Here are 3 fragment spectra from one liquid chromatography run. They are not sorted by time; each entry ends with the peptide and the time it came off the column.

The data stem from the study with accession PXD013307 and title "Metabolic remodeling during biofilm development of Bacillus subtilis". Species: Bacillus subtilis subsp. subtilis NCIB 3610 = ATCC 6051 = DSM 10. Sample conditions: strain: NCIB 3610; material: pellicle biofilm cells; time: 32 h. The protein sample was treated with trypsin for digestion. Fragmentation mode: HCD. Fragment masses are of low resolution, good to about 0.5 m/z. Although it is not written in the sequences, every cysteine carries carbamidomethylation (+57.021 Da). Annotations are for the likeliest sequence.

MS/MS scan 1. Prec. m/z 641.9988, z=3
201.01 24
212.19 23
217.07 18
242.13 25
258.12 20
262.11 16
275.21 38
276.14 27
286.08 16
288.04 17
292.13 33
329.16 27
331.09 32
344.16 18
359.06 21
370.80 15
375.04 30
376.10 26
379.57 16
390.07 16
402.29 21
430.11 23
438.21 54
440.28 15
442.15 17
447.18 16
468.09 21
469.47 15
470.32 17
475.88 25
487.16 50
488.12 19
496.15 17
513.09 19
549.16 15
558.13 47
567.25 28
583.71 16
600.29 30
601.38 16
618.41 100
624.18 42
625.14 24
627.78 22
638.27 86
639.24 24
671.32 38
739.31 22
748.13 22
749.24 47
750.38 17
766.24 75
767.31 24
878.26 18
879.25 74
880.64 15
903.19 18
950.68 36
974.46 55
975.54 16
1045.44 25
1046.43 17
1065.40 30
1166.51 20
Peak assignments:
ion	m/z
y2 +KK	275.21
y3 +Y	438.21
y4 +E	567.25
y5 +A	638.27
y6 +Q	766.24
y7 +L	879.25
y7^2	440.28
y8 +A	950.68
y8^2	475.88
y9 +D	1065.40
y10 +T	1166.51
y10^2	583.71
y11^2 +S	627.78
y13^2 +QL	748.13
y16^2 +GGF	878.26
b5	430.11
b6 +Q	558.13
b7 +L	671.32
b10 +STD	974.46
b11 +A	1045.44
y2-17	258.12
y4-18	549.16
y17^3 or y11-18^2	618.41
y5+i	639.24
y6+i	767.31
b10+i	975.54
b11+i	1046.43
Shortlist:
#1 APGGFQLSTDALQAEYKK [0.99]
tR = 39.9 min

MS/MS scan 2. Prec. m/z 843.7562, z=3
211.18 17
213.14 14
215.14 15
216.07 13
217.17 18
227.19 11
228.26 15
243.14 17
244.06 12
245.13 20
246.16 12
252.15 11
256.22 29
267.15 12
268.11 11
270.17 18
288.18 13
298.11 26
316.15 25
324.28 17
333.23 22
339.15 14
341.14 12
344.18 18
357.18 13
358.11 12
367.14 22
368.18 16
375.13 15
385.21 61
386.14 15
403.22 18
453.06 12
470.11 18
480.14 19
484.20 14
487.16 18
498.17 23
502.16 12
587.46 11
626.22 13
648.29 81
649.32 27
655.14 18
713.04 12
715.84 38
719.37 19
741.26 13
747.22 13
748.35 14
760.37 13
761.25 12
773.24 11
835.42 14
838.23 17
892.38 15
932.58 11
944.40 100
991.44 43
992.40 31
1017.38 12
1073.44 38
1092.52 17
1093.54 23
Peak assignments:
ion	m/z
y3 +SVK	333.23
y6 +PAF	648.29
y7 +V	747.22
y9 +PF	991.44
y10 +T	1092.52
y18^2	1073.44
y18^3	715.84
b3 +PGT	256.22
b4 +E	385.21
b5 +I	498.17
b6 +Q	626.22
b7 +D	741.26
b12^2	719.37
b4-18	367.14
y4 or b5-18	480.14
b4+i	386.14
y6+i	649.32
y9+i	992.40
Shortlist:
#1 PGTEIQDMIWHETPFVPAFSVK [0.99]
tR = 60.1 min

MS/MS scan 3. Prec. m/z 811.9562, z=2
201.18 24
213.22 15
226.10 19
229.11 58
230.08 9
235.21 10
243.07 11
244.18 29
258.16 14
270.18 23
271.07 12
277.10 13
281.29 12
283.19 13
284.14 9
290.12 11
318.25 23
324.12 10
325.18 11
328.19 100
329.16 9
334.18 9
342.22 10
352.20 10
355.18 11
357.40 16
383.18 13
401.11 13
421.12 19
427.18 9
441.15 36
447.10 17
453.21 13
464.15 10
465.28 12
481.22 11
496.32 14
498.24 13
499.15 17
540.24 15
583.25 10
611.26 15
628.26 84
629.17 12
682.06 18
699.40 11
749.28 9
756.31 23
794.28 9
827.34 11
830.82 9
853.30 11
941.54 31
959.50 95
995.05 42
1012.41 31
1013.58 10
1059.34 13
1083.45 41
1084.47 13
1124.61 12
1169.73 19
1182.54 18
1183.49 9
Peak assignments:
ion	m/z
y5	628.26
y6 +K	756.31
y7 +A	827.34
y8 +N	941.54
y9 +A	1012.41
y10 +A	1083.45
y11 +V	1182.54
b2 +DL	229.11
b3 +V	328.19
b4 +L	441.15
b5 +V	540.24
b6 +A	611.26
a6	583.25
y5+i	629.17
y9+i	1013.58
y10+i	1084.47
y11+i	1183.49
Shortlist:
#1 DLVLVAANAKPPVCR [0.99]
tR = 47.6 min